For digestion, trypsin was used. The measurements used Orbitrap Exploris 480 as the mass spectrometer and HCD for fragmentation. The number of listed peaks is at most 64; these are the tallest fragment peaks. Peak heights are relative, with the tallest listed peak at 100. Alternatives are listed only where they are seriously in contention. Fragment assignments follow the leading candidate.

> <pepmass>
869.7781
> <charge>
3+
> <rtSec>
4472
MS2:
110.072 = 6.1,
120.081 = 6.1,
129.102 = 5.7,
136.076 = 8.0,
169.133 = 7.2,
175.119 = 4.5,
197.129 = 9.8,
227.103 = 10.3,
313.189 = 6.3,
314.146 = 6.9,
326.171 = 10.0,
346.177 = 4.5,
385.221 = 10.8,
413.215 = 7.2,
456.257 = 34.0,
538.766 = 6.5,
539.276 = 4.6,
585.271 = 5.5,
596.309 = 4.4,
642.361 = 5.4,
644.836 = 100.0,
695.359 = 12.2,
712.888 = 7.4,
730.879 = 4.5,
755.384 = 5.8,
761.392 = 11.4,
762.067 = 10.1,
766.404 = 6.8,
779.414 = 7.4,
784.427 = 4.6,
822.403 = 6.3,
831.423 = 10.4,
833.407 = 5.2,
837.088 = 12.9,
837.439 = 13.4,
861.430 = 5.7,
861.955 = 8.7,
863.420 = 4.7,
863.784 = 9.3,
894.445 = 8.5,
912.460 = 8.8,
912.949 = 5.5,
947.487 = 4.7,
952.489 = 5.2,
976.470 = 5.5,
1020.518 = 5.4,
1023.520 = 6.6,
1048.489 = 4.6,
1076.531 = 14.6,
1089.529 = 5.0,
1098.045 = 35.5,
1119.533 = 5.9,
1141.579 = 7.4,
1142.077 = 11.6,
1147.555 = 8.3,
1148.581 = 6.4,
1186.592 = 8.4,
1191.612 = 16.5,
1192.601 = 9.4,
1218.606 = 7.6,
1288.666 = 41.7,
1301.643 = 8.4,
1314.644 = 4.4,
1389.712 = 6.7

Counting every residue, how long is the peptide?
A total of 24 residues.

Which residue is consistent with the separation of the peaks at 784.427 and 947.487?
gap=163.060; residue=tyrosine (Y); residue mass=163.063

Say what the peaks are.
175.119 [y1 +R], 456.257 [y4 +PPS], 642.361 [y6 +SV], 779.414 [y7 +H], 894.445 [y8 +D], 1191.612 [y11 +PSL], 596.309 [y11²⁺], 1288.666 [y12 +P], 644.836 [y12²⁺], 1389.712 [y13 +T], 695.359 [y13²⁺], 730.879 [y14²⁺ +A], 766.404 [y15²⁺ +A], 912.460 [y17²⁺ +YE], 1141.579 [y21²⁺], 761.392 [y21³⁺], 197.129 [b2 +VP], 326.171 [b3 +E], 784.427 [b7], 947.487 [b8 +Y], 1076.531 [b9 +E], 1218.606 [b11 +AA], 539.276 [y10-NH3²⁺], 822.403 [y16-NH3²⁺], 1301.643 [b12-H2O], 169.133 [a2], 227.103 [internal PE], 346.177 [internal PFT], 110.072 [immonium H], 120.081 [immonium F], 136.076 [immonium Y], 1142.077 [y21²⁺ 13C]

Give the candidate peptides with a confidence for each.
VPEPFTLYEAATPPSLDHSVPPSR (confidence 0.99)